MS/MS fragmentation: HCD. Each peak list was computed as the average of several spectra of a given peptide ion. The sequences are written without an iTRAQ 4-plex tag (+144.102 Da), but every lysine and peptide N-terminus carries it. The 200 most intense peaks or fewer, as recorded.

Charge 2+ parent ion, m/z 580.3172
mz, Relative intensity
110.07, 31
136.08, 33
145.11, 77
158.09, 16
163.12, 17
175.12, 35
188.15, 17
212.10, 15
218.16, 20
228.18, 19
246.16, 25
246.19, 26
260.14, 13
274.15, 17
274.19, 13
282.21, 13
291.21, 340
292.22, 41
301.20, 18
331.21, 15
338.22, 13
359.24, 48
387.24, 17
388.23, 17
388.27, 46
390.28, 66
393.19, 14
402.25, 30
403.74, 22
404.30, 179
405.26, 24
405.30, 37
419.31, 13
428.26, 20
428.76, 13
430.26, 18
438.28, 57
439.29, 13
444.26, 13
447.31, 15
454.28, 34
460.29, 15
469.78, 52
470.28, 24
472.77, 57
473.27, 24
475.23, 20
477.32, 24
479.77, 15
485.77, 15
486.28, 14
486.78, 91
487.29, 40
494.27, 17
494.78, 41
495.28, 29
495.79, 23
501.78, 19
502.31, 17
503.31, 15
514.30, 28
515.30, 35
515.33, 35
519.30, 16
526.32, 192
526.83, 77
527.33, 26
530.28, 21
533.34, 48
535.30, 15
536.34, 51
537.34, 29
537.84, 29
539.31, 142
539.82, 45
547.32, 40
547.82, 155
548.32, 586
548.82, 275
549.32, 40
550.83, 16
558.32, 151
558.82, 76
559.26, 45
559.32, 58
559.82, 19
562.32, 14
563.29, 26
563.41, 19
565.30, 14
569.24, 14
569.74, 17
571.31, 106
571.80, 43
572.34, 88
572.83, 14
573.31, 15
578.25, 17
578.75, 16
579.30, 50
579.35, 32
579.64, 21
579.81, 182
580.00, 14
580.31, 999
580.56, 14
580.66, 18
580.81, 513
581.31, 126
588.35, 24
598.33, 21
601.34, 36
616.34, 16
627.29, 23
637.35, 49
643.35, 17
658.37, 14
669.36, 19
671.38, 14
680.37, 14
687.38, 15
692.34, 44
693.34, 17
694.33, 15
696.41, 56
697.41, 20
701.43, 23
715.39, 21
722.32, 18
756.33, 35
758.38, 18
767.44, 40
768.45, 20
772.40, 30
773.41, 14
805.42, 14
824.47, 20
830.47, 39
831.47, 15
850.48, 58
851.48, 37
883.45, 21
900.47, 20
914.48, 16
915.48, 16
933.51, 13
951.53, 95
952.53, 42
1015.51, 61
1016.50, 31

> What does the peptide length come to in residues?
Its length is 7 residues.

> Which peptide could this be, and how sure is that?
{"TM[Oxidation]AYEIK": "almost certain, 99%"}

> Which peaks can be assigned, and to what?
immonium Y: 136.08
tag ion: 145.11
a1: 218.16
b1: 246.16
y1-NH3: 274.19
y1: 291.21
y1 isotope: 292.22
b2: 393.19
y2: 404.30
y2 isotope: 405.30
y3-H2O: 515.33
y3: 533.34
prec-CH4SO++: 548.32
prec-CH4SO++ isotope: 548.82
prec-CH4SO++ 2nd isotope: 549.32
b4-CH4SO: 563.29
prec-H2O++: 571.31
prec++: 580.31
prec++ isotope: 580.81
prec++ 2nd isotope: 581.31
b4: 627.29
b5-CH4SO: 692.34
b5-CH4SO isotope: 693.34
y4: 696.41
y4 isotope: 697.41
b5: 756.33
y5: 767.44
y5 isotope: 768.45
b6-CH4SO: 805.42
y6-CH4SO: 850.48
y6-CH4SO isotope: 851.48
y6: 914.48
y6 isotope: 915.48